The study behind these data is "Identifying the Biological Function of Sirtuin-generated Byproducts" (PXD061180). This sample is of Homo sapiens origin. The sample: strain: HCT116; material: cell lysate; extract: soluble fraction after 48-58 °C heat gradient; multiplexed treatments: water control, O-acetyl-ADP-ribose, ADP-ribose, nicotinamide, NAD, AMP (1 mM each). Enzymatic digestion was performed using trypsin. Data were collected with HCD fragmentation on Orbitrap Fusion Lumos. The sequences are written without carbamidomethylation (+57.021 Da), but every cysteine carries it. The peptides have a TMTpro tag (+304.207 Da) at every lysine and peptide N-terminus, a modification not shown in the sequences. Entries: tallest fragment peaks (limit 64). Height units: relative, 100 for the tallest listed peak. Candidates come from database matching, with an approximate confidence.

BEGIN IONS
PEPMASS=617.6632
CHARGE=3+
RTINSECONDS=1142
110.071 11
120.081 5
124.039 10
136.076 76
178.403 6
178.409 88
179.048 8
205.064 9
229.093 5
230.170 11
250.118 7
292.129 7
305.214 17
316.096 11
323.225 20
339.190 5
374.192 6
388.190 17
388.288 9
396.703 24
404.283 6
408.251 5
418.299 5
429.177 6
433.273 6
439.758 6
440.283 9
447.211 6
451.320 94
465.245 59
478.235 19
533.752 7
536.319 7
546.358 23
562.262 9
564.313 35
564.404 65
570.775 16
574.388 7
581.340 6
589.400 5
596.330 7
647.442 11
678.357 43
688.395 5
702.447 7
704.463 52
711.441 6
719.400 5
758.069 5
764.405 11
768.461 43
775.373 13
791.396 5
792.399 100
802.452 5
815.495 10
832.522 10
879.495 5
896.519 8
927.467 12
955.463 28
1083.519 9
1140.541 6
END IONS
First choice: CVNNYQGM(+15.99)LK
Match confidence: very strong, 99%
Modified residues: oxidation on M8
Formula: C67[13C]14H133N17[15N]4O23S2
Intensity explained: 64%
Bond coverage: 9 of 9
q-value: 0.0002
Taxon: Homo sapiens
Measured neutral mass: 1849.968 Da
Order not fixed by the main ion series: none
Peak labels: 451.32 = y1, 564.40 = y2, 711.44 = y3, 768.46 = y4, 896.52 = y5, 465.25 = b1, 564.31 = b2, 678.36 = b3, 792.40 = b4, 955.46 = b5, 1083.52 = b6, 1140.54 = b7, 647.44 = y3-CH4SO, 704.46 = y4-CH4SO, 832.52 = y5-CH4SO, 879.50 = y5-NH3, 775.37 = b4-NH3, 536.32 = a2, 764.41 = a4, 927.47 = a5, 596.33 = precursor-CH4SO+++, 205.06 = int(GM(+15.99)), 229.09 = int(NN), 292.13 = int(YQ), 136.08 = immonium Y, 305.21 = whole tag